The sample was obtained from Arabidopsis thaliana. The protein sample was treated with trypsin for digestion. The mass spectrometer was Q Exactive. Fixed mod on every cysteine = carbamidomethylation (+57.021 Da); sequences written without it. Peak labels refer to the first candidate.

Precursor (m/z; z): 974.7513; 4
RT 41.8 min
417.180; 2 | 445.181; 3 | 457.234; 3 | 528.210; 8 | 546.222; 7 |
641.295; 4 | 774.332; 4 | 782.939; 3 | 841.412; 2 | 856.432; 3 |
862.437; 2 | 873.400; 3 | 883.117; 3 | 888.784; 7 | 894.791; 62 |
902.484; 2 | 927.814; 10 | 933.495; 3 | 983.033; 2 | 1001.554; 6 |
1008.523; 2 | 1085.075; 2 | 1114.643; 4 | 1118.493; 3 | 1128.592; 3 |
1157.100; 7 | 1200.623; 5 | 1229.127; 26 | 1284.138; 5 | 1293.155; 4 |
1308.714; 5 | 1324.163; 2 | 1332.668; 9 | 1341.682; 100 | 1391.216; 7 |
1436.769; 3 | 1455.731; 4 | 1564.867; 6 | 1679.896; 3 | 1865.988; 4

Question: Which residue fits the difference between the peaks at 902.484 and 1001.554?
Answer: With a residue mass of 99.068, valine (V) matches the gap of 99.070.

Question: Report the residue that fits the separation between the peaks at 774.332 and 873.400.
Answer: The gap comes to 99.068. The residue that fits is valine (V), residue mass 99.068.

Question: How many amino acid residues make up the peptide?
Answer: 35 residues in total.

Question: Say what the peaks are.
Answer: 1341.682: y24++; 894.791: y24+++; 1229.127: y22++; 927.814: y25+++; 1332.668: y24-H2O++; 528.210: b5-H2O; 1391.216: y25++; 1157.100: y20++; 546.222: b5; 1564.867: y13; 1001.554: y8; 1200.623: y21++; 1284.138: y23-H2O++; 1308.714: y11; 1455.731: y26++; 774.332: b7; 641.295: b6-H2O; 1293.155: y23++; 1114.643: y9; 1865.988: y15; 933.495: y15++; 1679.896: y14; 873.400: b8; 1436.769: y12; 1128.592: y19++; 782.939: y13++; 1085.075: y18++; 902.484: y7; 862.437: y23+++; 1008.523: y27+++; 983.033: y16++

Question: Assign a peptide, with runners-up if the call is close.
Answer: (pyro)-QDAFTLDVLEVPQGSGSGFVWDKQGHIVTNYHVIR [0.90]

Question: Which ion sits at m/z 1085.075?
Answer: The identity of the m/z 1085.075 peak is y18++: the last 18 residues (GFVWDKQGHIVTNYHVIR), charge 2+.

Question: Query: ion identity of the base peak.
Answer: m/z 1341.682 is due to y24++, that is, the last 24 residues (PQGSGSGFVWDKQGHIVTNYHVIR), charge 2+.

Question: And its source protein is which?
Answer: Protease Do-like 1, chloroplastic (DEGP1, O22609), residues 142 to 176; the same sequence is also encoded elsewhere (other genes: 1).